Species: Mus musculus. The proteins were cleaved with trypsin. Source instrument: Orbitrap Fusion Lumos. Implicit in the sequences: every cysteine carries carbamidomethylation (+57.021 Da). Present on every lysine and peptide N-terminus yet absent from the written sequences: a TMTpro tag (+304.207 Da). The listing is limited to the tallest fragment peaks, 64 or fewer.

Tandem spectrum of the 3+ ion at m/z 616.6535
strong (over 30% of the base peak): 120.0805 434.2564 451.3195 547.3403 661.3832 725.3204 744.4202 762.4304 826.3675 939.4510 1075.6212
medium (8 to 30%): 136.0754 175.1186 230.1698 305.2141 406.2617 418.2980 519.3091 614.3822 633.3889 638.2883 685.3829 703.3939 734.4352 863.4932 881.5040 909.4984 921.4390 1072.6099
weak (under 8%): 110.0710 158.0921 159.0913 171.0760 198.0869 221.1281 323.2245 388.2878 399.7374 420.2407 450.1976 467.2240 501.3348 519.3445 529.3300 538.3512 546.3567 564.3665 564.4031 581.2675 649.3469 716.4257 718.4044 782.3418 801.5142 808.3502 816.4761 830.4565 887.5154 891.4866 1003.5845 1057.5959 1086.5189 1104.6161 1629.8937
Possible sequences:
#1 EINTFLTSGNYER, 0.99
Theoretical neutral mass: 1846.9386 Da; Matched intensity: 64%; Bonds covered: 11 of 12; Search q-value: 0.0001; Protein match: GPI alpha-1,2-mannosyltransferase 3 (Pigb, Q9JJQ0); Location: 496-508; Taxon: Mus musculus; Stretches of unproven order: Y11-E12
Peak annotations: 120.08 (imm F) | 136.08 (imm Y) | 158.09 (y1-17) | 175.12 (y1) | 305.21 (cleaved tag) | 406.26 (a1) | 434.26 (b1) | 450.20 (y3-17) | 467.22 (y3) | 519.34 (a2) | 529.33 (b2-18) | 547.34 (b2) | 581.27 (y4) | 633.39 (a3) | 638.29 (y5) | 661.38 (b3) | 725.32 (y6) | 734.44 (a4) | 744.42 (b4-18) | 762.43 (b4) | 808.35 (y7-18) | 826.37 (y7) | 881.50 (a5) | 891.49 (b5-18) | 909.50 (b5) | 921.44 (y8-18) | 939.45 (y8) | 1086.52 (y9)